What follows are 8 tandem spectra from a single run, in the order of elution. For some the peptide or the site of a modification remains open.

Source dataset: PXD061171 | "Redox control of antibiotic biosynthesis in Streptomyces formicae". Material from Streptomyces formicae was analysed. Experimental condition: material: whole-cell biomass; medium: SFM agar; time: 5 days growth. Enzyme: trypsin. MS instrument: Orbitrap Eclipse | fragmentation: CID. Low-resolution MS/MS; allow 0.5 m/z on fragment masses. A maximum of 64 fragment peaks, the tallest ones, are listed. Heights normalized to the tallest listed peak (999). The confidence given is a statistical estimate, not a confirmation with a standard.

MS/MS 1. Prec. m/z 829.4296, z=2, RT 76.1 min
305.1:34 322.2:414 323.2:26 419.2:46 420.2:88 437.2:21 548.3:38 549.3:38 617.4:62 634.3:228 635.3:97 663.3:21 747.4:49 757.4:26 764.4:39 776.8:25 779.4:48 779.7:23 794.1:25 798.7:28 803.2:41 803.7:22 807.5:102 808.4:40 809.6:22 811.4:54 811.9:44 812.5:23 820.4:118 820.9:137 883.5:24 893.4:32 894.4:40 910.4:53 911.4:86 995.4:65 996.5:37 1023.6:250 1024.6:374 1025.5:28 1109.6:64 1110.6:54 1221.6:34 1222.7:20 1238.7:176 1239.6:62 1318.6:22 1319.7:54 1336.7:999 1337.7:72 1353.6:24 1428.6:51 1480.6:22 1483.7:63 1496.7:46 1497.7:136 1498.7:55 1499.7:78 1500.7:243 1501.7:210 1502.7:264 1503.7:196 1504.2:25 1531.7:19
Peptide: [TMTpro]-N[Deamidated]ENTFLPTNFR
Assignment confidence: 0.95
Modified residues: a TMTpro tag on the N-terminus and deamidation on N1 | Calculated monoisotopic mass: 1656.8432 Da | Residues the ladder does not order: P7-T8
Fragment annotation:
| m/z | ion |
|---|---|
| 1336.7 | b9 |
| 322.2 | y2 |
| 1024.6 | b6 |
| 634.3 | y5 |
| 1238.7 | y10 |
| 820.4 | p-H2O²⁺ |
| 420.2 | b1 |
| 911.4 | b5 |
| 1337.7 | b9 13C |
| 1109.6 | y9 |
| 1483.7 | b10 |
| 1239.6 | y10 13C |
| 617.4 | y5-NH3 |
| 1110.6 | y9 13C |
| 1319.7 | b9-NH3 |
| 419.2 | y3-NH3 |
| 764.4 | b4 |
| 549.3 | b2 |
| 305.1 | y2-NH3 |
| 1221.6 | y10-NH3 |
| 893.4 | b5-H2O |
| 1025.5 | b6 13C |
| 883.5 | a5 |
| 1318.6 | b9-H2O |
| 663.3 | b3 |
| 1222.7 | b8 |

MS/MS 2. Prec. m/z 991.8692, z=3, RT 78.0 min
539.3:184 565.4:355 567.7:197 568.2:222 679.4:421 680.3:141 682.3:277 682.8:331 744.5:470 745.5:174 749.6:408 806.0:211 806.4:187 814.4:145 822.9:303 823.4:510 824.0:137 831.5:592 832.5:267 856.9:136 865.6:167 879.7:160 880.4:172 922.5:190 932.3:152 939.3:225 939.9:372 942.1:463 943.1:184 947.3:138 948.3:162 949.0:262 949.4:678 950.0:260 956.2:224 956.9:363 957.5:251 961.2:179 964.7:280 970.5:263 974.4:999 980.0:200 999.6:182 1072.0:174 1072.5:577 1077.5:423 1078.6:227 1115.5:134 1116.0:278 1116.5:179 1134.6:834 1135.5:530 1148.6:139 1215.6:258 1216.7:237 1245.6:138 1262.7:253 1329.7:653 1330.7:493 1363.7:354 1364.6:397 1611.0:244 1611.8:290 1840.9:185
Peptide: [TMTpro]-LVQVSPAN[Deamidated]TNPALTQGPDWNGGK[TMTpro]
Assignment confidence: 0.50
Lower-ranked matches: [TMTpro]-LVQVSPANTN[Deamidated]PALTQGPDWNGGK[TMTpro] (confidence 0.45)
Fragment annotation, assuming the first:
| m/z | ion |
|---|---|
| 1134.6 | y8 |
| 949.4 | b16²⁺ |
| 1329.7 | b10 |
| 831.5 | b5 |
| 1072.5 | y18²⁺ |
| 1135.5 | y8 13C |
| 823.4 | y13²⁺ |
| 1330.7 | b10 13C |
| 744.5 | b4 |
| 1077.5 | y7 |
| 679.4 | y4 |
| 749.6 | b12²⁺ |
| 939.9 | b16-H2O²⁺ |
| 565.4 | y3 |
| 1363.7 | y10 |
| 1611.8 | b13 13C |
| 1116.0 | y19²⁺ |
| 682.3 | y10²⁺ |
| 832.5 | b5 13C |
| 1215.6 | b9 |
| 1262.7 | y9 |
| 1611.0 | b13 |
| 1216.7 | b9 13C |
| 1078.6 | y7 13C |
| 806.0 | b13²⁺ |
| 567.7 | y8²⁺ |
| 539.3 | y7²⁺ |
| 999.6 | b7 |
| 1116.5 | y8-H2O |
| 745.5 | b4 13C |
| 880.4 | y14²⁺ |
| 865.6 | y5 |
| 680.3 | y4 13C |
| 1245.6 | y9-NH3 |
| 856.9 | b14²⁺ |

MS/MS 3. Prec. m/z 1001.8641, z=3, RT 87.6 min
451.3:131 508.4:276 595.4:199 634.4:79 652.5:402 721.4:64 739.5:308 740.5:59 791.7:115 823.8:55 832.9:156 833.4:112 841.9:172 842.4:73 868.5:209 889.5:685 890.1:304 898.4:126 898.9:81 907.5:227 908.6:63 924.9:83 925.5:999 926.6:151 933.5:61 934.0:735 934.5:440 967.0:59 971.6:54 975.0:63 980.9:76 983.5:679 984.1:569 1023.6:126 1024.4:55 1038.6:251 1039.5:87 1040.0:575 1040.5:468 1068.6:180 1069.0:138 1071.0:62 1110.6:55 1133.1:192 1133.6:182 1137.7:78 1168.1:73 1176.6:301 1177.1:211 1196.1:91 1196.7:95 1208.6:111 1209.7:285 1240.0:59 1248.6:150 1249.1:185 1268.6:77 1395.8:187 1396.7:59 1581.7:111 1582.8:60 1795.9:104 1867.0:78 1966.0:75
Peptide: [TMTpro]-AVN[Deamidated]GVNYSVDAGETLAVLGESGSGK[TMTpro]
Assignment confidence: 0.75
Lower-ranked matches: [TMTpro]-AVNGVN[Deamidated]YSVDAGETLAVLGESGSGK[TMTpro] (confidence 0.15)
Fragment annotation, assuming the first:
| m/z | ion |
|---|---|
| 925.5 | y7 |
| 934.0 | b16²⁺ |
| 983.5 | b17²⁺ |
| 1040.0 | b18²⁺ |
| 652.5 | y4 |
| 739.5 | y5 |
| 1176.6 | b21²⁺ |
| 1209.7 | b9 |
| 508.4 | y2 |
| 1038.6 | y8 |
| 907.5 | y7-H2O |
| 868.5 | y6 |
| 595.4 | y3 |
| 1133.1 | b20²⁺ |
| 1395.8 | b11 |
| 1249.1 | b23²⁺ |
| 1068.6 | b19²⁺ |
| 841.9 | b14²⁺ |
| 832.9 | b14-H2O²⁺ |
| 926.6 | y7 13C |
| 451.3 | y1 |
| 1023.6 | b7 |
| 791.7 | b13²⁺ |
| 1581.7 | b13 |
| 1208.6 | y10 |
| 1795.9 | b15 |
| 1196.1 | b22-H2O²⁺ |
| 1039.5 | y8 13C |
| 898.9 | b15²⁺ |
| 634.4 | y4-H2O |
| 1867.0 | b16 |
| 1137.7 | y9 |
| 1966.0 | b17 |
| 721.4 | y5-H2O |
| 1582.8 | b13 13C |
| 1396.7 | b11 13C |
| 740.5 | y5 13C |
| 1024.4 | b7 13C |
| 1110.6 | b8 |

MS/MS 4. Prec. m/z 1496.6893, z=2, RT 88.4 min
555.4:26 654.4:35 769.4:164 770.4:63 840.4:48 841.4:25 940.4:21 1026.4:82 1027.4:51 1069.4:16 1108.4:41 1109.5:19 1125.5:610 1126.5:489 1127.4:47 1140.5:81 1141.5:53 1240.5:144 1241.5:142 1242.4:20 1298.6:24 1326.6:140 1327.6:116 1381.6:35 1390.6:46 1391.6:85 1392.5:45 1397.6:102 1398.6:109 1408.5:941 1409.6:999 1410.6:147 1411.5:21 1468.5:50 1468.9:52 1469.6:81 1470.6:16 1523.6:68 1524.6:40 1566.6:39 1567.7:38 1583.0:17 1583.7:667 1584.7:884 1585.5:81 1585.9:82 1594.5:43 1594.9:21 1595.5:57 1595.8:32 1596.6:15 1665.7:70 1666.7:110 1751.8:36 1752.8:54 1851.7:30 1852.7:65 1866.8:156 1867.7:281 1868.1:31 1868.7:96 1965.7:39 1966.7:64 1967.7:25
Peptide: [TMTpro]-SYVDAWNWAADPAN[Deamidated]GQQNSSWYR via the M+1 peak
Assignment confidence: 0.90
Modified residues: a TMTpro tag on the N-terminus and deamidation on N14 | Calculated monoisotopic mass: 2990.3544 Da | Residues the ladder does not order: S1-Y2, P12-A13, G15-Q16, Q17-R23
Fragment annotation:
| m/z | ion |
|---|---|
| 1409.6 | y12 13C |
| 1408.5 | y12 |
| 1583.7 | b11 |
| 1125.5 | y9 |
| 1126.5 | y9 13C |
| 769.4 | b4 |
| 1866.8 | b14 |
| 1240.5 | y10 |
| 1326.6 | b8 |
| 1327.6 | b8 13C |
| 1398.6 | b9 13C |
| 1397.6 | b9 |
| 1391.6 | y12-NH3 |
| 1026.4 | b6 |
| 1140.5 | b7 |
| 1665.7 | y15 |
| 1523.6 | y13 |
| 770.4 | b4 13C |
| 1141.5 | b7 13C |
| 1027.4 | b6 13C |
| 1468.5 | b10 |
| 840.4 | b5 |
| 1390.6 | y12-H2O |
| 1392.5 | y12-NH3 13C |
| 1594.5 | y14 |
| 1108.4 | y9-NH3 |
| 1524.6 | y13 13C |
| 1965.7 | y17 |
| 1566.6 | b11-NH3 |
| 1567.7 | b11-NH3 13C |
| 1751.8 | b13 |
| 654.4 | b3 |
| 1851.7 | y16 |
| 555.4 | b2 |
| 841.4 | b5 13C |
| 1298.6 | a8 |
| 940.4 | y7 |
| 1109.5 | y9-NH3 13C |

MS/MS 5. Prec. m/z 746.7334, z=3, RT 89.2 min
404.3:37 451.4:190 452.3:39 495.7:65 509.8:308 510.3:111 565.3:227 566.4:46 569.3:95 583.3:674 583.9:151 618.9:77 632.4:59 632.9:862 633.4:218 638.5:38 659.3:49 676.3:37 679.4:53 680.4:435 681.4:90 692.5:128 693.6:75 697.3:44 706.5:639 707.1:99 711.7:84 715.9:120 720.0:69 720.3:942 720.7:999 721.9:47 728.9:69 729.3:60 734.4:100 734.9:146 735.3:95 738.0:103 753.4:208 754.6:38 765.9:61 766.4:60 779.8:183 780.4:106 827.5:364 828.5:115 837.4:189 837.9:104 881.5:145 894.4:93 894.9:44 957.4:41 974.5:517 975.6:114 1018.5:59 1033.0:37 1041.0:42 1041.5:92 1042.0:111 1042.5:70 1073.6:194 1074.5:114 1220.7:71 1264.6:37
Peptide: [TMTpro]-VFSDQHFVFFN[Deamidated]NK[TMTpro]
Assignment confidence: 0.90
Lower-ranked matches: [TMTpro]-VFSDQHFVFFNN[Deamidated]K[TMTpro] (confidence 0.10)
Modified residues: a TMTpro tag on the N-terminus, deamidation on N11 and a TMTpro tag on K13 | Calculated monoisotopic mass: 2237.1766 Da | Residues the ladder does not order: F2-S3
Fragment annotation, assuming the first:
| m/z | ion |
|---|---|
| 632.9 | b8²⁺ |
| 583.3 | b7²⁺ |
| 706.5 | b9²⁺ |
| 974.5 | y5 |
| 680.4 | y3 |
| 827.5 | y4 |
| 509.8 | b6²⁺ |
| 565.3 | y2 |
| 753.4 | b4 |
| 1073.6 | y6 |
| 451.4 | y1 |
| 837.4 | b11²⁺ |
| 779.8 | b10²⁺ |
| 881.5 | b5 |
| 828.5 | y4 13C |
| 975.6 | y5 13C |
| 1074.5 | y6 13C |
| 894.4 | b12²⁺ |
| 681.4 | y3 13C |
| 1220.7 | y7 |
| 1018.5 | b6 |
| 679.4 | y8²⁺ |
| 566.4 | y2 13C |
| 957.4 | y5-NH3 |
| 452.3 | y1 13C |
| 638.5 | b3 |
| 754.6 | b4 13C |
| 404.3 | b1 |
| 1264.6 | b8 |

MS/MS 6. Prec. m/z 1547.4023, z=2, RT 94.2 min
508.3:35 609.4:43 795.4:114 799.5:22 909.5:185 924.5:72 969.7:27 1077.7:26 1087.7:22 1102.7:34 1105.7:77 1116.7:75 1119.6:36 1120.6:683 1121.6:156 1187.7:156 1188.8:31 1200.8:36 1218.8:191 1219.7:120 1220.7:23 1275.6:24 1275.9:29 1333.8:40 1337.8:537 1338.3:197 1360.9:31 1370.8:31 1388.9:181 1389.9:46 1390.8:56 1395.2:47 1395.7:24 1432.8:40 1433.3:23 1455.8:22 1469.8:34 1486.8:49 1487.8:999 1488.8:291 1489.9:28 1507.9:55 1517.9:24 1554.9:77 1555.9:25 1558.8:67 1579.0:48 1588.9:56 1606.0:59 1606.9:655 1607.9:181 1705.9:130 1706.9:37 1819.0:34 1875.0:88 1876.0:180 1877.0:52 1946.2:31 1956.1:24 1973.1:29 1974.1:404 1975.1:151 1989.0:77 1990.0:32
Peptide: [TMTpro]-N[Deamidated]GK[TMTpro]PVLGLFAPGNVPVEWTGK[TMTpro]
Assignment confidence: 0.98
Modified residues: a TMTpro tag on the N-terminus, deamidation on N1, a TMTpro tag on K3 and a TMTpro tag on K21 | Calculated monoisotopic mass: 3092.7844 Da | Residues the ladder does not order: G2-K3, P4-V5, P15-V16, G20-K21
Fragment annotation:
| m/z | ion |
|---|---|
| 1487.8 | y11 |
| 1120.6 | y7 |
| 1606.9 | b10 |
| 1337.8 | y20²⁺ |
| 1974.1 | b14 |
| 1488.8 | y11 13C |
| 1218.8 | b6 |
| 909.5 | b3 |
| 1607.9 | b10 13C |
| 1388.9 | b8 |
| 1876.0 | y15 |
| 1121.6 | y7 13C |
| 1975.1 | b14 13C |
| 1705.9 | y13 |
| 1219.7 | y8 |
| 795.4 | y4 |
| 1875.0 | b13 |
| 1989.0 | y16 |
| 1105.7 | b5 |
| 924.5 | y5 |
| 1558.8 | y12 |
| 1390.8 | y10 |
| 1588.9 | b10-H2O |
| 1507.9 | a9 |
| 1877.0 | y15 13C |
| 1579.0 | a10 |
| 1389.9 | b8 13C |
| 609.4 | y3 |
| 1333.8 | y9 |
| 1706.9 | y13 13C |
| 1200.8 | b6-H2O |
| 508.3 | y2 |
| 1102.7 | y7-H2O |
| 1469.8 | y11-H2O |
| 1819.0 | y14 |
| 1990.0 | y16 13C |
| 1946.2 | a14 |
| 1370.8 | b8-H2O |
| 1360.9 | a8 |
| 1077.7 | a5 |
| 1956.1 | b14-H2O |
| 1275.6 | b7 |
| 1517.9 | b9-H2O |
| 1220.7 | y8 13C |
| 1087.7 | b5-H2O |

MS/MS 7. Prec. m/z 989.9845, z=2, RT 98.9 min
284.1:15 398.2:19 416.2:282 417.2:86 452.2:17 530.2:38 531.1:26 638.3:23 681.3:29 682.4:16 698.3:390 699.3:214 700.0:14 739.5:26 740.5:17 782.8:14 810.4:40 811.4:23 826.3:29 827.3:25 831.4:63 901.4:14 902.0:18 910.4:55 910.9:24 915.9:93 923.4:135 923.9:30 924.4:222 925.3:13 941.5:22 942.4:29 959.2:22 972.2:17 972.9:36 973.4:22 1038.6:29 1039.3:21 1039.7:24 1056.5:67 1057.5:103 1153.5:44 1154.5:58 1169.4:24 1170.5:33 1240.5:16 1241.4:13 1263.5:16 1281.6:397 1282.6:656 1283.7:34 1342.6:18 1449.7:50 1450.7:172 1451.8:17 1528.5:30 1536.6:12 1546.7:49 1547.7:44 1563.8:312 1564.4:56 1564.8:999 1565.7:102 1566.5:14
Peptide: [TMTpro]-FWTAIN[Deamidated]DQPANPWN
Assignment confidence: 0.90
Modified residues: a TMTpro tag on the N-terminus and deamidation on N6 | Calculated monoisotopic mass: 1977.9546 Da | Residues the ladder does not order: F1-W2, P9-A10, P12-N14
Fragment annotation:
| m/z | ion |
|---|---|
| 1281.6 | b8 |
| 698.3 | y6 |
| 1563.8 | b11 |
| 416.2 | y3 |
| 924.4 | y8-NH3 |
| 699.3 | y6 13C |
| 923.4 | b5 |
| 417.2 | y3 13C |
| 1056.5 | y9 |
| 1449.7 | b10 |
| 1546.7 | b11-NH3 |
| 1153.5 | b7 |
| 1547.7 | b11-NH3 13C |
| 810.4 | b4 |
| 530.2 | y4 |
| 1038.6 | b6 |
| 681.3 | y6-NH3 |
| 826.3 | y7 |
| 739.5 | b3 |
| 1169.4 | y10 |
| 638.3 | b2 |
| 811.4 | b4 13C |
| 941.5 | y8 |
| 1039.3 | y9-NH3 |
| 398.2 | y3-H2O |
| 682.4 | y6-NH3 13C |
| 925.3 | y8-NH3 13C |

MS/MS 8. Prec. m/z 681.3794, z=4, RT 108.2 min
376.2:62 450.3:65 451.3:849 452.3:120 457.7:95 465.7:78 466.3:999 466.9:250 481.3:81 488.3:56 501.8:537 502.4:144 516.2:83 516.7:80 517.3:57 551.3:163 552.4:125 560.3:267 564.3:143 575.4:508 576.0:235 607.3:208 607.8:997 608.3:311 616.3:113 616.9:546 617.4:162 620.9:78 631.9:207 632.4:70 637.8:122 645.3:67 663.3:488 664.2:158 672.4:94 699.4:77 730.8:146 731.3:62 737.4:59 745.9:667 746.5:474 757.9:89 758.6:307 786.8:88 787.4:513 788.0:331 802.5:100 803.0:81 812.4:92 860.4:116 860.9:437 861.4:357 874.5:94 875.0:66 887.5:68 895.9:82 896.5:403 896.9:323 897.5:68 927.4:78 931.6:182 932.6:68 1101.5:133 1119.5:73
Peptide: [TMTpro]-ASFSN[Deamidated]YGSILDIFAPGVNIK[TMTpro]
Assignment confidence: 0.90
Modified residues: a TMTpro tag on the N-terminus, deamidation on N5 and a TMTpro tag on K20 | Calculated monoisotopic mass: 2721.4875 Da | Residues the ladder does not order: S2-N5, G7-S8, L10-D11, P15-N18
Fragment annotation:
| m/z | ion |
|---|---|
| 466.3 | y6²⁺ |
| 451.3 | y1 |
| 745.9 | y11²⁺ |
| 501.8 | y7²⁺ |
| 787.4 | b12²⁺ |
| 575.4 | y8²⁺ |
| 860.9 | b13²⁺ |
| 896.5 | b14²⁺ |
| 631.9 | y9²⁺ |
| 931.6 | y6 |
| 730.8 | b11²⁺ |
| 564.3 | y2 |
| 1101.5 | b8-H2O |
| 452.3 | y1 13C |
| 802.5 | y12²⁺ |
| 874.5 | y14²⁺ |
| 812.4 | b5 |
| 1119.5 | b8 |
| 932.6 | y6 13C |
| 887.5 | b14-H2O²⁺ |
| 376.2 | b1 |